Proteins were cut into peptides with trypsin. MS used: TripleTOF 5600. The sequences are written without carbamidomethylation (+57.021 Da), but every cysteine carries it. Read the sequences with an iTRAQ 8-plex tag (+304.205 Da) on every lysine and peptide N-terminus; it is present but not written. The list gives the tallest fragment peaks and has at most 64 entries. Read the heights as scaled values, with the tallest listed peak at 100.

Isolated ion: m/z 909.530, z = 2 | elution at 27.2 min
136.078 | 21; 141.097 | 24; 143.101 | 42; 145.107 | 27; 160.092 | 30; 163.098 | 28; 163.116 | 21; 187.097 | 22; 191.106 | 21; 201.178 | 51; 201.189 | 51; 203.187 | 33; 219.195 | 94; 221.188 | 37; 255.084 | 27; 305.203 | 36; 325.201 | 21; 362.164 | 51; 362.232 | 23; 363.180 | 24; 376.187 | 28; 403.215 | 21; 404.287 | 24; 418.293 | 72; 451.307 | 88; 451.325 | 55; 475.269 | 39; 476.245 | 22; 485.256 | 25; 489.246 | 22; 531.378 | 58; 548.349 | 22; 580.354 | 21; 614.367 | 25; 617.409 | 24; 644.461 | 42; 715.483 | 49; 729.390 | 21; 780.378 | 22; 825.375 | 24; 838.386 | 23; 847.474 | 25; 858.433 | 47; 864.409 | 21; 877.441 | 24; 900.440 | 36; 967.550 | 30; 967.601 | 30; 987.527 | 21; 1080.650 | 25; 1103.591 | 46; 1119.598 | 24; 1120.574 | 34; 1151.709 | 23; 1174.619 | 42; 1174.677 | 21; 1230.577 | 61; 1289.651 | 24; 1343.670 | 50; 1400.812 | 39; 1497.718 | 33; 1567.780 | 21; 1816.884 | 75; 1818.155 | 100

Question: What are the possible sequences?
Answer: LLLAHDIASEK
Confidence: 0.90

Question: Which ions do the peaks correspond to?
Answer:
| m/z | ion |
|---|---|
| 418.29 | b(1) |
| 531.38 | b(2) |
| 451.33 | y(1) |
| 715.48 | b(4) |
| 1103.59 | y(7) |
| 1174.62 | y(8) |
| 644.46 | b(3) |
| 475.27 | y(6)-17^2+ |
| 1400.81 | y(10) |
| 967.60 | b(6) |
| 1080.65 | b(7) |
| 1151.71 | b(8) |
| 580.35 | y(2) |

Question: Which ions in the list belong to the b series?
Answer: b1, b2, b3, b4, b6, b7 and b8.